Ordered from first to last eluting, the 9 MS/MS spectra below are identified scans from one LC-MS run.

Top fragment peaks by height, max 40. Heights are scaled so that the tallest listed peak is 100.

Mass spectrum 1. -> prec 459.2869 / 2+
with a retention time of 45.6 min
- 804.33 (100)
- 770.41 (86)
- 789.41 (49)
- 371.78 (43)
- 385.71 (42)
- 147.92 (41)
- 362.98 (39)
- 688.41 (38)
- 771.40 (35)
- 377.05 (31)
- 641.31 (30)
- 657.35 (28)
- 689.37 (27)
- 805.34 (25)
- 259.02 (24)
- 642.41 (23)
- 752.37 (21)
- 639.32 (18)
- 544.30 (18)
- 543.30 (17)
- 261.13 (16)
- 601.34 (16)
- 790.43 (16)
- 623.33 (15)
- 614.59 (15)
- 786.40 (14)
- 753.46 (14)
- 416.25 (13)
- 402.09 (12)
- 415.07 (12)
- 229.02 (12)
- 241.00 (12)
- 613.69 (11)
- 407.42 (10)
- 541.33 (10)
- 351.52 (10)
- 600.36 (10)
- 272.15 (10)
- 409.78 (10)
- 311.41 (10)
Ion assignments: [(147.92, "y1 +E"), (261.13, "y2 +L"), (601.34, "y5 +VKL"), (688.41, "y6 +S"), (789.41, "y7 +T"), (416.25, "b4"), (544.30, "b5 +K"), (657.35, "b6 +L"), (770.41, "b7 +L"), (385.71, "b7++"), (639.32, "b6-H2O"), (752.37, "b7-H2O"), (771.40, "b7 isotope"), (790.43, "y7 isotope")]
Top candidate: KTSVKLLE [confident, 99%]
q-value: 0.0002
Protein's organism: Schizosaccharomyces pombe

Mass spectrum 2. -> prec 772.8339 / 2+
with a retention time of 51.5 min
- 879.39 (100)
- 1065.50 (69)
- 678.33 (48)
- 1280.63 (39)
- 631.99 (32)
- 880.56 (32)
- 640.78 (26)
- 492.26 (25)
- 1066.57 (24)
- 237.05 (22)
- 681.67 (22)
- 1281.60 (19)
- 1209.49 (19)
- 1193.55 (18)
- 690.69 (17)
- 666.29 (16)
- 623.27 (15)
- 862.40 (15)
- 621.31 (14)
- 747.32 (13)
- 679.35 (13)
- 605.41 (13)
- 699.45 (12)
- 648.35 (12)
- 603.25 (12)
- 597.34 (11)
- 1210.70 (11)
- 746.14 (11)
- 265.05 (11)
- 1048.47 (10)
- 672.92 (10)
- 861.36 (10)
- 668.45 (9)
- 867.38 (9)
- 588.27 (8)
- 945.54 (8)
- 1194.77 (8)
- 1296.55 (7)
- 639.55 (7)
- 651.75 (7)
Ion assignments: [(492.26, "y4"), (621.31, "y5 +E"), (678.33, "y6 +G"), (879.39, "y8 +NS"), (1065.50, "y9 +W"), (1193.55, "y10 +Q"), (597.34, "y10++"), (1280.63, "y11 +S"), (640.78, "y11++"), (265.05, "b2 +TY"), (666.29, "b5 +SQW"), (867.38, "b7 +NS"), (1209.49, "b10 +GER"), (605.41, "b10++"), (1296.55, "b11 +S"), (699.45, "b12++ +T"), (603.25, "y5-H2O"), (747.32, "y7-H2O"), (861.36, "y8-H2O"), (862.40, "y8-NH3"), (1048.47, "y9-NH3"), (588.27, "y10-H2O++"), (631.99, "y11-H2O++"), (648.35, "b5-H2O"), (237.05, "a2"), (679.35, "y6 isotope"), (880.56, "y8 isotope"), (1066.57, "y9 isotope"), (1281.60, "y11 isotope")]
Top candidate: TYSQWNSGERSTE [confident, 99%]
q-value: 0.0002
Protein's organism: Schizosaccharomyces pombe

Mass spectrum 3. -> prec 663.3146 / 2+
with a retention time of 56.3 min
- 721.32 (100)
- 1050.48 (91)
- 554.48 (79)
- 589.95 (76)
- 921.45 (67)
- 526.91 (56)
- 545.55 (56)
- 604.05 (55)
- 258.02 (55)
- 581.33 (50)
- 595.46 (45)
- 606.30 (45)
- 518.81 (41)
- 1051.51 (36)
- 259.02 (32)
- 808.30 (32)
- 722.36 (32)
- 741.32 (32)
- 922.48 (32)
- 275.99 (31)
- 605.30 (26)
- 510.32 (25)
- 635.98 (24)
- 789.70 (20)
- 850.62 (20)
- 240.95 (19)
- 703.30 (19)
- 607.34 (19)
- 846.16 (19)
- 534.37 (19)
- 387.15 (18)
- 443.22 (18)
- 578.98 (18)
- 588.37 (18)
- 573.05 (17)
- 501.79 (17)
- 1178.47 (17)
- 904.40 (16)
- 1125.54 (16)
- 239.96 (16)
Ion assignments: [(275.99, "y2 +QE"), (605.30, "y5 +SLE"), (1125.54, "y9"), (443.22, "b4"), (606.30, "b5 +Y"), (721.32, "b6 +D"), (808.30, "b7 +S"), (921.45, "b8 +L"), (1050.48, "b9 +E"), (1178.47, "b10 +Q"), (589.95, "b10++"), (387.15, "y3-H2O"), (588.37, "b5-H2O"), (703.30, "b6-H2O"), (904.40, "b8-NH3"), (607.34, "b5 isotope"), (722.36, "b6 isotope"), (922.48, "b8 isotope"), (1051.51, "b9 isotope")]
Top candidate: LSKNYDSLEQE [confident, 99%]
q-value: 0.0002
Protein's organism: Schizosaccharomyces pombe

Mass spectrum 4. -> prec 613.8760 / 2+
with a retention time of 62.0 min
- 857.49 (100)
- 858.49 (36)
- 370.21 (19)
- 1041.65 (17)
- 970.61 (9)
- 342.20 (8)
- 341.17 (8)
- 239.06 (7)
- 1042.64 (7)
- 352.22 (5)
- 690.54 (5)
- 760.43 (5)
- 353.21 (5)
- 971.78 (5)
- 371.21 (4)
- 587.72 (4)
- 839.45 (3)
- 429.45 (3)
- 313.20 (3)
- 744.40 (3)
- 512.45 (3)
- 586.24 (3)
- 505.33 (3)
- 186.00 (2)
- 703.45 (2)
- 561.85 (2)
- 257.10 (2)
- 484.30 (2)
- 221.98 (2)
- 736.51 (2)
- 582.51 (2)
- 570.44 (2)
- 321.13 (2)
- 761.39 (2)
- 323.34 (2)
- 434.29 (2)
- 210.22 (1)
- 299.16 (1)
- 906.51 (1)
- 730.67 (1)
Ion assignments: [(321.13, "y3 +SSK"), (434.29, "y4 +L"), (505.33, "y5 +A"), (703.45, "y7 +VV"), (760.43, "y8 +G"), (857.49, "y9 +P"), (429.45, "y9++"), (970.61, "y10 +L"), (1041.65, "y11 +A"), (186.00, "b2 +GK"), (257.10, "b3 +A"), (370.21, "b4 +L"), (839.45, "y9-H2O"), (512.45, "y11-H2O++"), (239.06, "b3-H2O"), (342.20, "a4"), (371.21, "b4 isotope"), (761.39, "y8 isotope"), (858.49, "y9 isotope"), (971.78, "y10 isotope"), (1042.64, "y11 isotope")]
Top candidate: GKALPGVVALSSK [confident, 99%]
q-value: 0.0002
Protein's organism: Schizosaccharomyces pombe

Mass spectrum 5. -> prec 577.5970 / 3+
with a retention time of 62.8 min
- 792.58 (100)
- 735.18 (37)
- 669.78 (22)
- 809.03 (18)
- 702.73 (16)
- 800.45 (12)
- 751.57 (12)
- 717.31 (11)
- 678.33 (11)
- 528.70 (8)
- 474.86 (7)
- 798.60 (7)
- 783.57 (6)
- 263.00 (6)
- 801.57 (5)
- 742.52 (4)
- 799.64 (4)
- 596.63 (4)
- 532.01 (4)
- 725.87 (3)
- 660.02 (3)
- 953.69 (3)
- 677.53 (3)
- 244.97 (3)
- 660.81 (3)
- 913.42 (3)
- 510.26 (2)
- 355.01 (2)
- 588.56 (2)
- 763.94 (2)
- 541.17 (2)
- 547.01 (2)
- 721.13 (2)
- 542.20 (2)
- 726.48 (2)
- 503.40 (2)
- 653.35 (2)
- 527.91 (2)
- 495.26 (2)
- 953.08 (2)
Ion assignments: [(263.00, "y2 +DE"), (503.40, "y8++"), (751.57, "y12++"), (809.03, "y13++ +D"), (678.33, "b12++"), (735.18, "b13++ +L"), (792.58, "b14++ +D"), (528.70, "b14+++"), (244.97, "y2-H2O")]
Top candidate: GGDYYLGKKEDELDE [confident, 99%]
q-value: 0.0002
Protein's organism: Schizosaccharomyces pombe

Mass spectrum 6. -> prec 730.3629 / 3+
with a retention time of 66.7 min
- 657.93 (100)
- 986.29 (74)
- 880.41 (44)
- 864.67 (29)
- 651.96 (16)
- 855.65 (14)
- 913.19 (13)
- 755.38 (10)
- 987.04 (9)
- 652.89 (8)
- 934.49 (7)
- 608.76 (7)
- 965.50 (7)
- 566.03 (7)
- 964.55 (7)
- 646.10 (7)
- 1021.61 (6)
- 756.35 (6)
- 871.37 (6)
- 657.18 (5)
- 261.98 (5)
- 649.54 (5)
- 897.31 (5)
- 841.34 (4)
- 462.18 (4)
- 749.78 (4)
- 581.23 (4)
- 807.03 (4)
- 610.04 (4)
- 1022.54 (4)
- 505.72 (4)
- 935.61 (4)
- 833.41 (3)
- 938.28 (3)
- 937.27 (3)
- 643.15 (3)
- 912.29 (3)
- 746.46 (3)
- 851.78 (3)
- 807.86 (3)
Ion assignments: [(261.98, "y2 +NE"), (462.18, "y4 +SI"), (746.46, "y7 +KGV"), (833.41, "y8 +S"), (934.49, "y9 +T"), (566.03, "y11++ +PV"), (880.41, "y18++"), (986.29, "y20++ +PD"), (657.93, "y20+++"), (864.67, "b18++"), (964.55, "b20++ +SI"), (1021.61, "b21++ +N"), (855.65, "b18-H2O++"), (935.61, "y9 isotope")]
Top candidate: SMPDPSAKASSPVTSKGVSINE [confident, 99%]
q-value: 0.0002
Protein's organism: Schizosaccharomyces pombe

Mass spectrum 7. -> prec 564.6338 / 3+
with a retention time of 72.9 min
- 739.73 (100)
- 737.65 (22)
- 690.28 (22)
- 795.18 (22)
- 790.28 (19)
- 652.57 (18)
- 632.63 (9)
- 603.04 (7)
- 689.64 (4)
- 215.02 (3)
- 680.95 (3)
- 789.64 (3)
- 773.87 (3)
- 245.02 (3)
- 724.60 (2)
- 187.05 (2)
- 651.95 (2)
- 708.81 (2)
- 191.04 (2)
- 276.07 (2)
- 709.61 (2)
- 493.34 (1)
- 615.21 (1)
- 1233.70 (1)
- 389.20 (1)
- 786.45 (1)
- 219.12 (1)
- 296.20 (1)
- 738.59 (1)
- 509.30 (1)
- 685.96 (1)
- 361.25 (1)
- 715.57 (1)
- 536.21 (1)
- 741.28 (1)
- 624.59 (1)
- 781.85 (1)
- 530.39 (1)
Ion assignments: [(245.02, "y2 +PE"), (632.63, "y12++"), (690.28, "y13++ +D"), (739.73, "y14++ +V"), (790.28, "y15++ +T"), (215.02, "b2 +LT"), (724.60, "b14++"), (680.95, "y13-H2O++"), (187.05, "a2")]
Top candidate: LTVDFVGVGKKSSEPE [probable, 90%]
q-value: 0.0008
Protein's organism: Schizosaccharomyces pombe

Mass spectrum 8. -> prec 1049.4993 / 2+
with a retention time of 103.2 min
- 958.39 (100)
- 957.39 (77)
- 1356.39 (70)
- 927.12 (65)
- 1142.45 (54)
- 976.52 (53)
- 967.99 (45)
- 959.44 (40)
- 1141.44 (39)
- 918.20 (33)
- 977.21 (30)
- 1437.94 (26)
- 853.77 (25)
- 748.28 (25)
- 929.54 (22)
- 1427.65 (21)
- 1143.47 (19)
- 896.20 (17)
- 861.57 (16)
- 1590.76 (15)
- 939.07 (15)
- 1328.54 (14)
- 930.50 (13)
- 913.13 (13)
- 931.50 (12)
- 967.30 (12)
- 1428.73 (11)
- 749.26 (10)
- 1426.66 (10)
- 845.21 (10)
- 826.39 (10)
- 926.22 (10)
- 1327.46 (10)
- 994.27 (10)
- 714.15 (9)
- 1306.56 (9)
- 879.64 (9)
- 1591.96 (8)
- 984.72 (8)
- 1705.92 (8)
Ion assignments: [(1141.44, "y10"), (826.39, "b9"), (957.39, "b10 +M"), (1327.46, "b14"), (1426.66, "b15 +V"), (714.15, "b15++"), (929.54, "a10")]
Top candidate: RLGLTGGGNMPGSEVYDFVE [probable, 90%]
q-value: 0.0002
Protein's organism: Schizosaccharomyces pombe

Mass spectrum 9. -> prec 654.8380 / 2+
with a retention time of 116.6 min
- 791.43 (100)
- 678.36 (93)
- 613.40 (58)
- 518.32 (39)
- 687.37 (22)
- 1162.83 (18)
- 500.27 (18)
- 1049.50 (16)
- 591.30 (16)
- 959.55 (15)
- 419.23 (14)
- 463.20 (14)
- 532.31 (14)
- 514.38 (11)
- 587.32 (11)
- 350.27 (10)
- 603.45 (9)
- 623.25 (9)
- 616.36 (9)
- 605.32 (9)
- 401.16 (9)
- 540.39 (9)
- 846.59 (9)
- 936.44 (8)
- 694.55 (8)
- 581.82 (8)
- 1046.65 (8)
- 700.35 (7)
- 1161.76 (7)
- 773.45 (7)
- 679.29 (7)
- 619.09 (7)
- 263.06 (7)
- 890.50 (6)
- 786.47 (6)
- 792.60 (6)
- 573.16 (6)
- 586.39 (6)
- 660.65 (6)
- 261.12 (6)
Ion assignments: [(263.06, "y2 +DE"), (350.27, "y3 +S"), (463.20, "y4 +L"), (591.30, "y5 +Q"), (678.36, "y6 +S"), (791.43, "y7 +L"), (890.50, "y8 +V"), (419.23, "b4"), (518.32, "b5 +V"), (846.59, "b8 +LSQ"), (959.55, "b9 +L"), (1046.65, "b10 +S"), (1161.76, "b11 +D"), (573.16, "y5-H2O"), (773.45, "y7-H2O"), (401.16, "b4-H2O"), (500.27, "b5-H2O"), (613.40, "b6-H2O"), (700.35, "b7-H2O"), (603.45, "a6"), (679.29, "y6 isotope"), (792.60, "y7 isotope")]
Top candidate: VTFAVLSQLSDE [confident, 99%]
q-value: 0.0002
Protein's organism: Schizosaccharomyces pombe

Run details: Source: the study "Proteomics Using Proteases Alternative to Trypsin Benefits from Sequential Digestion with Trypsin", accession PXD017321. Sample source (organism): Schizosaccharomyces pombe OY26. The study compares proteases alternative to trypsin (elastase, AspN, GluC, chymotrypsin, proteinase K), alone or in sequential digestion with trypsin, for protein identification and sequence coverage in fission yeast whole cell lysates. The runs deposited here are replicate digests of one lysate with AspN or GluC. Sample conditions: strain: oy26; material: whole cell lysate; extract: in-gel digest with GluC. Protein cleavage by Glu-C. Mass spectrometer LTQ Orbitrap Elite, fragmentation CID. The fragment scans are low resolution (about ±0.5 m/z).